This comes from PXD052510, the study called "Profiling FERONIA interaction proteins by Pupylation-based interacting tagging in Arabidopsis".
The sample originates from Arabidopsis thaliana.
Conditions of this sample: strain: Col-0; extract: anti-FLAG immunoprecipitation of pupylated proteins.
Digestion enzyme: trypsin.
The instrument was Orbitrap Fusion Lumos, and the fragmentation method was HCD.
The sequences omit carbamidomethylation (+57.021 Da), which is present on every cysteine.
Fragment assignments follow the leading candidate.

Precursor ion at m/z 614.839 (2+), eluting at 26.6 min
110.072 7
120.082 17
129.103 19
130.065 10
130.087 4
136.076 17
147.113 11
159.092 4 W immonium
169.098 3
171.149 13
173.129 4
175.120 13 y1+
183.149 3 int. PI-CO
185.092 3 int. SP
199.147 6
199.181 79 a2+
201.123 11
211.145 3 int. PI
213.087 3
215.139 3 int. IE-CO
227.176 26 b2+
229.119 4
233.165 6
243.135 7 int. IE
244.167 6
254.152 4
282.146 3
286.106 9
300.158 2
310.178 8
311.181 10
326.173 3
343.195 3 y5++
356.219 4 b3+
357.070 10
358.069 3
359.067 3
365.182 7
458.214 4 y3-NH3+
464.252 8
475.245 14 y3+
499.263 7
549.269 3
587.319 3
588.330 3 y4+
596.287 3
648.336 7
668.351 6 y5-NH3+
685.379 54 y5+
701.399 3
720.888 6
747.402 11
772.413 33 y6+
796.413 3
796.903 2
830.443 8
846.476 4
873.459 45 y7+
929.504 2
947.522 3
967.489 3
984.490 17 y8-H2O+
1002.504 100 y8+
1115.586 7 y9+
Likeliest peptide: LIETSPIWNR
Confidence in the match: very high
Mods: none | Formula: C56H89N15O16 | Intensity explained: 61% | Cleavages seen: 8 of 9 | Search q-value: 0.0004 | Measured neutral mass: 1227.663 Da | Order not shown by the fragments: W8-N9